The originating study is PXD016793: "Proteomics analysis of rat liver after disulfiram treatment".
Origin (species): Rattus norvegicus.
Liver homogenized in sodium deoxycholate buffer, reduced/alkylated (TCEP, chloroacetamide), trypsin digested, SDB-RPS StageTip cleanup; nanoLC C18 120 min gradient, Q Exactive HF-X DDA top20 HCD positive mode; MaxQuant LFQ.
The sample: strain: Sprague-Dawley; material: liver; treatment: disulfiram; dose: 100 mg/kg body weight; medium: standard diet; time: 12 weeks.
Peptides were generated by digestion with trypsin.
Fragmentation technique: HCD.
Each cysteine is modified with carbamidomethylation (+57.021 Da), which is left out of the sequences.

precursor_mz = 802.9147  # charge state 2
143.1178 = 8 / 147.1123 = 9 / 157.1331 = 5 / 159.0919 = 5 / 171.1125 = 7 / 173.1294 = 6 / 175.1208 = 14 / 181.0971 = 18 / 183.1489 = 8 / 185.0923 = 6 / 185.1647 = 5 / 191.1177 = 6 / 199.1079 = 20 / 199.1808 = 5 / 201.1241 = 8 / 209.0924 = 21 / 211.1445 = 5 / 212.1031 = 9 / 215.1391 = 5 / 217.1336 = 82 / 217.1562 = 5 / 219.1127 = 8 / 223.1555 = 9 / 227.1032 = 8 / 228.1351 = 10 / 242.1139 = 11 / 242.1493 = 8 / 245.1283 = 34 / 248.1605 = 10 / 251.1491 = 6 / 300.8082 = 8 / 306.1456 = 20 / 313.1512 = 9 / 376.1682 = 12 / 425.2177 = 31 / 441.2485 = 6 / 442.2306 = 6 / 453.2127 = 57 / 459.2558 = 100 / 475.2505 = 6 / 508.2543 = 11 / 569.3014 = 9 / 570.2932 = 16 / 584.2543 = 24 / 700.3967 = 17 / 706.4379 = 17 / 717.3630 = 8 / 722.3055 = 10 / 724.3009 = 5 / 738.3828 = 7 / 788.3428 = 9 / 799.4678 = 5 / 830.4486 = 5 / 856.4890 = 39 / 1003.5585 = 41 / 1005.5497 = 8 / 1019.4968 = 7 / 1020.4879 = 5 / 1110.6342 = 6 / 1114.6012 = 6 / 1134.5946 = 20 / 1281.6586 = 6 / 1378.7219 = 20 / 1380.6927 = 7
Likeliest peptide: EPPFMFGVLQPNTK (firm)
PTMs: none
Elemental formula: C75H113N17O20S
Monoisotopic mass: 1603.8069 Da
Bond coverage: 11 of 13
Order not fixed by the main ion series: L9-Q10, P11-N12
Peak assignments: 147.1123 y1, 199.1079 a2, 209.0924 b2-H2O, 212.1031 internal PN, 217.1336 internal PF-CO, 227.1032 b2, 242.1493 internal LQ, 245.1283 internal PF, 248.1605 y2, 306.1456 b3-H2O, 313.1512 internal PNT, 376.1682 internal PFM, 441.2485 y4-H2O, 442.2306 y4-NH3, 453.2127 b4-H2O, 459.2558 y4, 569.3014 y5-H2O, 570.2932 y5-NH3, 584.2543 b5-H2O, 700.3967 y6, 738.3828 y13²⁺, 788.3428 b7-H2O, 799.4678 y7, 856.4890 y8, 1003.5585 y9, 1134.5946 y10, 1281.6586 y11, 1378.7219 y12